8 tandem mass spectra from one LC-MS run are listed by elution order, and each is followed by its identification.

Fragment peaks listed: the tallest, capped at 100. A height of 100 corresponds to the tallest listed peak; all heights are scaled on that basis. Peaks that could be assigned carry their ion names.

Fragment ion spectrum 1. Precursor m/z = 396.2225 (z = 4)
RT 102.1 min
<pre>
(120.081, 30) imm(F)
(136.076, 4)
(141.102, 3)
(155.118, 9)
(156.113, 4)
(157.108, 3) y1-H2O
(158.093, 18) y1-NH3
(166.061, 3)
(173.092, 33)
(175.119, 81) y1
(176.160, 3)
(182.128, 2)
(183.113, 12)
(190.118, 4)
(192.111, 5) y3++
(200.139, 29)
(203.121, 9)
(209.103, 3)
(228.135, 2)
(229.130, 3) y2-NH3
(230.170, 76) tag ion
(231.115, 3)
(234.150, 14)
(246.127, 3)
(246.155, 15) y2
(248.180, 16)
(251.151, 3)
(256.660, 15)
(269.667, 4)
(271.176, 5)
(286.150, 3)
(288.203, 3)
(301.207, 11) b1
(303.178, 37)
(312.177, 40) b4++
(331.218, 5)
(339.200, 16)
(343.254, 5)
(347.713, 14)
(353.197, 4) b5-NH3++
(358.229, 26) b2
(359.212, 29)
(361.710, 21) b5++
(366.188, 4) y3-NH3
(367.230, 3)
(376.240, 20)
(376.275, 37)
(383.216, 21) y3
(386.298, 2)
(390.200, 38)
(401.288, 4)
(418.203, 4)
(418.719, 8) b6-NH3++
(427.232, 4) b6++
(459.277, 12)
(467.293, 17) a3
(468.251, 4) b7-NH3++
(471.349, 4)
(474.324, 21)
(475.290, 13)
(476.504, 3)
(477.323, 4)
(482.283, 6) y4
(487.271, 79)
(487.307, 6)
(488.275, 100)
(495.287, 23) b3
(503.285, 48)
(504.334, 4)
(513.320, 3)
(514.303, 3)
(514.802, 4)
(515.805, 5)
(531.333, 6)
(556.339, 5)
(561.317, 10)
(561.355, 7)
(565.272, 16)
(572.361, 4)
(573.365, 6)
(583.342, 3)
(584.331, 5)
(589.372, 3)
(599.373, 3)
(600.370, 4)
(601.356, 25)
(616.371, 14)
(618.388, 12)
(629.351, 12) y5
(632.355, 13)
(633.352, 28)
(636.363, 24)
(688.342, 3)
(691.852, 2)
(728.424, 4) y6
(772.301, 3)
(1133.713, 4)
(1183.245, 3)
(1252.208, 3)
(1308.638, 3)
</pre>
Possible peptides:
#1 (+229.16)-AGHQVMVFVHAR with an M+1 precursor	near certain, 99%
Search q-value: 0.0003
From protein: Activating signal cointegrator 1 complex subunit 3 (ASCC3, Q8N3C0)
Protein positions: 714-725
Residues whose order the peaks leave open: none

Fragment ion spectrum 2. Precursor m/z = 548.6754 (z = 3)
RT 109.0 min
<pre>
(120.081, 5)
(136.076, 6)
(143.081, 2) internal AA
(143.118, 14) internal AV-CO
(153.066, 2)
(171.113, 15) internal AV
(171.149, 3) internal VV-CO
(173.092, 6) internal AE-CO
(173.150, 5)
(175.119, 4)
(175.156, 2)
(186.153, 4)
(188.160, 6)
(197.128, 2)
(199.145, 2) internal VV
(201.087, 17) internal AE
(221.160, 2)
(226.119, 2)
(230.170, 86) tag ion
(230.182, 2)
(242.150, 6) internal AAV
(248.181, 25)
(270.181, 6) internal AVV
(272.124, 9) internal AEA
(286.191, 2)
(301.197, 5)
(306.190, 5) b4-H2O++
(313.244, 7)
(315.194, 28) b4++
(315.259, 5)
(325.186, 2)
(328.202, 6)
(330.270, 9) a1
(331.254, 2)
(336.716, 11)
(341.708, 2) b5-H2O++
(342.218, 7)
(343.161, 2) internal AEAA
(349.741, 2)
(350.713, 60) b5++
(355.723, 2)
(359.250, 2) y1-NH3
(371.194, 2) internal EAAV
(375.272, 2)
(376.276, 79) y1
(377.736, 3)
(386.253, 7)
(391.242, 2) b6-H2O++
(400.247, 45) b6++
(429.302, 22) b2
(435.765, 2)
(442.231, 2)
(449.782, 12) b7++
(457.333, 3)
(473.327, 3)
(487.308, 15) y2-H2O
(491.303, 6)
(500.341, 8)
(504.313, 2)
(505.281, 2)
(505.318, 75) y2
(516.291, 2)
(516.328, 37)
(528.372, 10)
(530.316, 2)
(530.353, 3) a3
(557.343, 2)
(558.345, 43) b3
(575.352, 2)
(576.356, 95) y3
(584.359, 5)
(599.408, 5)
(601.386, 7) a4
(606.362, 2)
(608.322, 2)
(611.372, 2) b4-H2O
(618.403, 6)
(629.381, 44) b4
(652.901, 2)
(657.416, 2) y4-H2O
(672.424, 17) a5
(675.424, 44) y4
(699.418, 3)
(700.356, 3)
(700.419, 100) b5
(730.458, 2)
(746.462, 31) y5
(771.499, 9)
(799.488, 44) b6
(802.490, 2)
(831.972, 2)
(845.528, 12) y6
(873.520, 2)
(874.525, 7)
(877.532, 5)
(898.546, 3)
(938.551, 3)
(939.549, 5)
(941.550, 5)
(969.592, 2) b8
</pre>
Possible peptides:
#1 K(+229.16)AEAAVVAVAEK(+229.16)	very likely, 95%
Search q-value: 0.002
From protein: Selenoprotein H (SELENOH, Q8IZQ5)
Protein positions: 9-20
Residues whose order the peaks leave open: K1-A2

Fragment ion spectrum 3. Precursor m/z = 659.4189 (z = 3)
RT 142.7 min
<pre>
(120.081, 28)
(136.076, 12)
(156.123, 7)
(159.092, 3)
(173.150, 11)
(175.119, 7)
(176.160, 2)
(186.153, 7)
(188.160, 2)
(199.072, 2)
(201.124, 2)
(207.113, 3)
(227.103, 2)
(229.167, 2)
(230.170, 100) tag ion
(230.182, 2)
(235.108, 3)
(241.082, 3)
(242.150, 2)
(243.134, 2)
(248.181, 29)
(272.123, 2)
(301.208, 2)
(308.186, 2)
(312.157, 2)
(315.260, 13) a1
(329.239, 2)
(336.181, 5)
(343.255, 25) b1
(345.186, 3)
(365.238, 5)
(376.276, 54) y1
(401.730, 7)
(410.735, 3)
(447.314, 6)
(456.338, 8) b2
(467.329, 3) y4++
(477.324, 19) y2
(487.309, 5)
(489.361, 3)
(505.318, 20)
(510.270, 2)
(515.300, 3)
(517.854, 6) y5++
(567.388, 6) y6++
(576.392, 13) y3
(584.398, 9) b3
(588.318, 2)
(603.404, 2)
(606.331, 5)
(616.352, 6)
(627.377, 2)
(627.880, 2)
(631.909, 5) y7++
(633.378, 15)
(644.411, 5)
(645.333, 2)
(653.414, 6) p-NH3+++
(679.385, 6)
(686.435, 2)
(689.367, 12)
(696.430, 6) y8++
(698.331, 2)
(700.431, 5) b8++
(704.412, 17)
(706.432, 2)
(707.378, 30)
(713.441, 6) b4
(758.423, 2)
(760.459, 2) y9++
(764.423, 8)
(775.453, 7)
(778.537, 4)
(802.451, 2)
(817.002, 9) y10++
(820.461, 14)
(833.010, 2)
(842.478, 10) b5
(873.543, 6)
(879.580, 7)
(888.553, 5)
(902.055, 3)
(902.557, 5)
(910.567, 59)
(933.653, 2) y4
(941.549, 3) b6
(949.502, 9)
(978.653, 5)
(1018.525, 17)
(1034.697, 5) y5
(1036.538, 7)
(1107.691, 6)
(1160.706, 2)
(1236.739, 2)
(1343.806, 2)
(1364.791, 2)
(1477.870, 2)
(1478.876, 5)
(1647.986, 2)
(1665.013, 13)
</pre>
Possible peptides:
#1 (+229.16)-LLQEEVTK(+229.16)VTK(+229.16) with an M+1 precursor	near certain, 99%
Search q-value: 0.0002
From protein: Periostin (POSTN, Q15063)
Protein positions: 779-789
Residues whose order the peaks leave open: none

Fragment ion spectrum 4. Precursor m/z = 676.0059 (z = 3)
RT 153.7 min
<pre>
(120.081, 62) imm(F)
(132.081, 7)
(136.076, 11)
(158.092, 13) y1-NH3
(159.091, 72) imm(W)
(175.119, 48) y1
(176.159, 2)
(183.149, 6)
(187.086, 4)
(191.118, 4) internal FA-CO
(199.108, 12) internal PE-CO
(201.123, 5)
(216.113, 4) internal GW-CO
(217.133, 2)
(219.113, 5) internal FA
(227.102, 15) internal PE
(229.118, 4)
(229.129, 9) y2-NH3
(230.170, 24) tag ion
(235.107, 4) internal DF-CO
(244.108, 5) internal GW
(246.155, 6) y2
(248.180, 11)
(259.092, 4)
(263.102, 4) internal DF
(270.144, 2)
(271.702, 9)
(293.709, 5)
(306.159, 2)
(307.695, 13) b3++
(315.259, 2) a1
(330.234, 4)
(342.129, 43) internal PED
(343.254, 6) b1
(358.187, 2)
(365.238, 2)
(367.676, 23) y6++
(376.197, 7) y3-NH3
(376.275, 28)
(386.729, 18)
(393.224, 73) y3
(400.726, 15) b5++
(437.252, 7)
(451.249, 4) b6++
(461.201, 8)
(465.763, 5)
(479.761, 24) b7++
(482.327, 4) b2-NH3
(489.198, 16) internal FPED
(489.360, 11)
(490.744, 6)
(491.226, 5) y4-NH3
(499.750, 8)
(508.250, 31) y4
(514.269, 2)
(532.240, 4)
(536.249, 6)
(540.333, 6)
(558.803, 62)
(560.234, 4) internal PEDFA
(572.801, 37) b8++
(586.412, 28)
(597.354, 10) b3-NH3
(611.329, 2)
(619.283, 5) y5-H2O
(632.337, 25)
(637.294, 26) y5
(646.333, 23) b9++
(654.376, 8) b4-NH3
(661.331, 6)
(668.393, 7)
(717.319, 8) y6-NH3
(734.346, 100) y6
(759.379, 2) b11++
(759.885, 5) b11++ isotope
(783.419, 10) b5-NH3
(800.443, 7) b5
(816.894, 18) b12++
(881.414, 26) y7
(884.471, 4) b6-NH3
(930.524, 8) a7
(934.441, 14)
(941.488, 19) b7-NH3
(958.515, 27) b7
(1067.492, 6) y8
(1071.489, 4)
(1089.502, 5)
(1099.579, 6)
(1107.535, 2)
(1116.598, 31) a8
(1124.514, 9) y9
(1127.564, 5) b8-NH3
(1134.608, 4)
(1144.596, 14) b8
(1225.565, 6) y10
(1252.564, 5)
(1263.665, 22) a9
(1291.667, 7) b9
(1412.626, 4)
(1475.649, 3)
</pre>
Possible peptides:
#1 (+229.16)-LRDGETGWFPEDFAR with an M+1 precursor	near certain, 99%
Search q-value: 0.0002
From protein: Rho guanine nucleotide exchange factor 16 (ARHGEF16, Q5VV41)
Protein positions: 671-685
Residues whose order the peaks leave open: R2-D3, G4-E5

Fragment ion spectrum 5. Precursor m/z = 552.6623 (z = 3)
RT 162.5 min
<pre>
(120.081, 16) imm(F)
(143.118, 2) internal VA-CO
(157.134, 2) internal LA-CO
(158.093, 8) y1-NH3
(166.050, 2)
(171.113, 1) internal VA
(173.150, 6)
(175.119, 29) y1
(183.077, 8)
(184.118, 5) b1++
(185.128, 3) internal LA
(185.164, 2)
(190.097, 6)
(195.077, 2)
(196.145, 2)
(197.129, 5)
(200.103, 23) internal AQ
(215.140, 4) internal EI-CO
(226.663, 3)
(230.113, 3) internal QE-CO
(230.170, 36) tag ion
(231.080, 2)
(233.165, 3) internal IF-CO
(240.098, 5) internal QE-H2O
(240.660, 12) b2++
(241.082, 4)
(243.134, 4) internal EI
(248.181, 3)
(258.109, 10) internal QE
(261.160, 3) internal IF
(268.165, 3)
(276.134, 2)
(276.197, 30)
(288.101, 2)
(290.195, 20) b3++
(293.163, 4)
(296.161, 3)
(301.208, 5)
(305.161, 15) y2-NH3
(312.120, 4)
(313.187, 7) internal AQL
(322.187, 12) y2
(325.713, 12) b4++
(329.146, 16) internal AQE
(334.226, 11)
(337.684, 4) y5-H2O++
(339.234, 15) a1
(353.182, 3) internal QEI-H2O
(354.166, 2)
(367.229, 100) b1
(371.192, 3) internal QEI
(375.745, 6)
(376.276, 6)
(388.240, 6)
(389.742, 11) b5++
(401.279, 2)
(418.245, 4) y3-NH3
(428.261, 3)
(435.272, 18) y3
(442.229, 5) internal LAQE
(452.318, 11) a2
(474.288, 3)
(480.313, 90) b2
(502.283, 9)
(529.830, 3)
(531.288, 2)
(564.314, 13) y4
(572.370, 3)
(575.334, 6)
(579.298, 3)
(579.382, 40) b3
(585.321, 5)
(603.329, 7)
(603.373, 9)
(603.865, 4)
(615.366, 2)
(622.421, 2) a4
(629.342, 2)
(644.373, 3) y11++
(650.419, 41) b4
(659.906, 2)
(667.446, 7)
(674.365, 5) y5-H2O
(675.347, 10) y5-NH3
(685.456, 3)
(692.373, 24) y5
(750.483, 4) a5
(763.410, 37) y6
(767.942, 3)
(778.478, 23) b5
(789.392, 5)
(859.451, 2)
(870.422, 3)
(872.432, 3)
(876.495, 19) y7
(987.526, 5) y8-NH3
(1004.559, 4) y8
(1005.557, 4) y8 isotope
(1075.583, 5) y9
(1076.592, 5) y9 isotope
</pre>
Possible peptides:
#1 (+229.16)-HLVAQLAQEIFR with an M+2 precursor	near certain, 99%
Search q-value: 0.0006
From protein: ADAMTS-like protein 1 (ADAMTSL1, Q8N6G6)
Protein positions: 1099-1110
Residues whose order the peaks leave open: none

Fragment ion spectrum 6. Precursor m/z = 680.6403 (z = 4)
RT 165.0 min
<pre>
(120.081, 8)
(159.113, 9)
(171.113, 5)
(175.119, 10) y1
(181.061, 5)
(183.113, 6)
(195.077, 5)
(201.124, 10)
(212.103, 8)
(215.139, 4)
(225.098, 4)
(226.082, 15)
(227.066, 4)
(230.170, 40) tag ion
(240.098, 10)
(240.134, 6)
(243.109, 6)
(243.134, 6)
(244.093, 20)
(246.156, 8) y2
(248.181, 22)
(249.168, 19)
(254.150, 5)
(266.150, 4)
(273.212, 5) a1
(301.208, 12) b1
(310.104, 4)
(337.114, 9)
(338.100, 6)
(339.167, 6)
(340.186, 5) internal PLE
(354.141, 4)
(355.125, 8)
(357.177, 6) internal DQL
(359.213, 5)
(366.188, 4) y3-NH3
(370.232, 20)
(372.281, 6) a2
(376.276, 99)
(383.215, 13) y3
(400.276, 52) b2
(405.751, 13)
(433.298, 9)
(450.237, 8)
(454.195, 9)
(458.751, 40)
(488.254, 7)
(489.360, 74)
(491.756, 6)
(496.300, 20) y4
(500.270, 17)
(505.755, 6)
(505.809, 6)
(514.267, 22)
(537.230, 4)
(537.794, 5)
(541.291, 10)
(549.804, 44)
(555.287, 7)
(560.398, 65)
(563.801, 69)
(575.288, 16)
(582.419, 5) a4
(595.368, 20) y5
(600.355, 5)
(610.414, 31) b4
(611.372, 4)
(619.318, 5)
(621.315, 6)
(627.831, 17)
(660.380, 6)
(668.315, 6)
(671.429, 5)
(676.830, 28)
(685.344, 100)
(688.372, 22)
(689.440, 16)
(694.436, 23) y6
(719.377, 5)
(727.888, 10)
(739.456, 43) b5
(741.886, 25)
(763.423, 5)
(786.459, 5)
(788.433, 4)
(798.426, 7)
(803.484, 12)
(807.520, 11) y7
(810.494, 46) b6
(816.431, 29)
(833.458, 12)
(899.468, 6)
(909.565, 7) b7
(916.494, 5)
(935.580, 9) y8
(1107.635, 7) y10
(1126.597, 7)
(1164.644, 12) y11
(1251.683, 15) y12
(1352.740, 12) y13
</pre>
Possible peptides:
#1 (+229.16)-AVPLEAVTGLSVTSGGDQLVVLHAR with an M+1 precursor	near certain, 99%
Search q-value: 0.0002
From protein: Unconventional myosin-Ig (MYO1G, B0I1T2)
Protein positions: 910-934
Residues whose order the peaks leave open: P3-L4, T8-V12, G16-D17

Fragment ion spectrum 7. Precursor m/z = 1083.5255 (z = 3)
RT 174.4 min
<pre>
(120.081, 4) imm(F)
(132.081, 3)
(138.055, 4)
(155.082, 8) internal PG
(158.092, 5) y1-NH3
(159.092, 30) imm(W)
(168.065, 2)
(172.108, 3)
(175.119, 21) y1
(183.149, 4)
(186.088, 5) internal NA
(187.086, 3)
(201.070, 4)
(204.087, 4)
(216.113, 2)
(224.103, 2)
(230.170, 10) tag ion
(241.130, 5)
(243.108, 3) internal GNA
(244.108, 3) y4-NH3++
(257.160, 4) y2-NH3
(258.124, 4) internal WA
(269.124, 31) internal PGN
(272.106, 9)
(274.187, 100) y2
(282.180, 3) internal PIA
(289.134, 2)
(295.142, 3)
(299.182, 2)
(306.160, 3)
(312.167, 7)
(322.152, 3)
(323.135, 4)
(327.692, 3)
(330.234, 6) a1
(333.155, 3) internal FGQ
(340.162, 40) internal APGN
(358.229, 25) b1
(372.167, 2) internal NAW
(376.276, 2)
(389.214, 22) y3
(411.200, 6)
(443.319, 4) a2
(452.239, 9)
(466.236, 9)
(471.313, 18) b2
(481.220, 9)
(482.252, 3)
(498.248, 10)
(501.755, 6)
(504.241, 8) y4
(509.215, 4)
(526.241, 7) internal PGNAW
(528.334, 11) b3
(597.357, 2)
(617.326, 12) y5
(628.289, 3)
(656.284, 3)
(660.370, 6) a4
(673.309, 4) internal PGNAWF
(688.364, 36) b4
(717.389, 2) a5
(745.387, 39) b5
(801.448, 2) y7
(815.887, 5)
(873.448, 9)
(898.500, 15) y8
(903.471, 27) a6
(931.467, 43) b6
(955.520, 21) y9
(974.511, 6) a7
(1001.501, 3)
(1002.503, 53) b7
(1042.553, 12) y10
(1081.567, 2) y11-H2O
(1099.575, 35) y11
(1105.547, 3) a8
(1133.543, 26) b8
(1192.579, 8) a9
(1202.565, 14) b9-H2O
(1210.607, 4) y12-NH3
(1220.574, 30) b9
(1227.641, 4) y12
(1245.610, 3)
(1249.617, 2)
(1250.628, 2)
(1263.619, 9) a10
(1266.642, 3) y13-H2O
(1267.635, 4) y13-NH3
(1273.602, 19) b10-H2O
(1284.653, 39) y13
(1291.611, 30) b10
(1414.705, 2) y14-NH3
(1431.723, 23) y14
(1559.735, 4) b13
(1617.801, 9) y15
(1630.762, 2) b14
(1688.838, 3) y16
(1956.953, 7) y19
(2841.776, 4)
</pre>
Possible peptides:
#1 (+229.16)-QLGC(+57.02)GWAMSAPGNAWFGQGSGPIALDDVR with an M+1 precursor	near certain, 99%
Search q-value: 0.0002
From protein: Scavenger receptor cysteine-rich domain-containing protein DMBT1 (DMBT1, Q9UGM3)
Protein positions: 142-170
Residues whose order the peaks leave open: P11-N13, I23-A24

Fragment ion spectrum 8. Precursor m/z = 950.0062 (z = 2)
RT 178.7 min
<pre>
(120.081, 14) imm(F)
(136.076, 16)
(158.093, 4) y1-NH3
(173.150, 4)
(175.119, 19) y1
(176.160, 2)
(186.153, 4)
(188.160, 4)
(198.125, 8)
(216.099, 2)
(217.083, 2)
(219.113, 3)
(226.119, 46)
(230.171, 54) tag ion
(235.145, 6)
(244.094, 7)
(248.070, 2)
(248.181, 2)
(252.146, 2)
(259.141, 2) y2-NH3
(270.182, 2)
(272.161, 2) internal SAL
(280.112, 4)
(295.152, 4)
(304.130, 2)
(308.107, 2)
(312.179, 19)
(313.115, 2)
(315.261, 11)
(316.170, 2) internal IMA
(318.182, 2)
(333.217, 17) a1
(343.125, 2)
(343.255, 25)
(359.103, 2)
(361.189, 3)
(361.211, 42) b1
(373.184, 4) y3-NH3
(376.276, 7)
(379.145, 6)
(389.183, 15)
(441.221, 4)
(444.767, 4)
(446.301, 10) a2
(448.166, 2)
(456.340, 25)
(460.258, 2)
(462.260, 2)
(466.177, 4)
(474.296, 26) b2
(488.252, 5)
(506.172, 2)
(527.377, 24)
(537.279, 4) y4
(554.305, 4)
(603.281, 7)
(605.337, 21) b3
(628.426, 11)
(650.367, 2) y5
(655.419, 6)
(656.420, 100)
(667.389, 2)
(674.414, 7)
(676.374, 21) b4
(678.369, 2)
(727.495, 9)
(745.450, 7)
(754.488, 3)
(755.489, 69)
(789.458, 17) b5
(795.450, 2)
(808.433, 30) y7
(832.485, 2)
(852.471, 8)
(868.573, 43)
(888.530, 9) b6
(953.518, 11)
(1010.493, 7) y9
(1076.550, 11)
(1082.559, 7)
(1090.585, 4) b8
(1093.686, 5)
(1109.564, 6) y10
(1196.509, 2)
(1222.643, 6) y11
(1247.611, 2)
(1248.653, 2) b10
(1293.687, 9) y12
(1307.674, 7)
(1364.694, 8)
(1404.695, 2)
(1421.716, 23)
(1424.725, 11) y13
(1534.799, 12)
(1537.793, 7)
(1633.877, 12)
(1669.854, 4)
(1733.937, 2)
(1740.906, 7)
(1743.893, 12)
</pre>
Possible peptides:
#1 (+229.16)-MIMALVSDSALFNTR with an M+1 precursor	near certain, 99%
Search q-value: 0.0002
From protein: Cytosolic phospholipase A2 (PLA2G4A, P47712)
Protein positions: 468-482
Residues whose order the peaks leave open: S7-D8, S9-A10, F12-T14

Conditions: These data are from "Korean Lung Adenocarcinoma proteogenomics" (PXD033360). The sample under study is from Homo sapiens. Recorded for this sample: material: lung tissue; clinical group: never-smoker lung adenocarcinoma without EGFR or ALK alteration; extract: tryptic peptides, high-pH reversed-phase fraction, global proteome; fraction: 10. Digestion enzyme: trypsin. Which instrument and fragmentation? Q Exactive and HCD.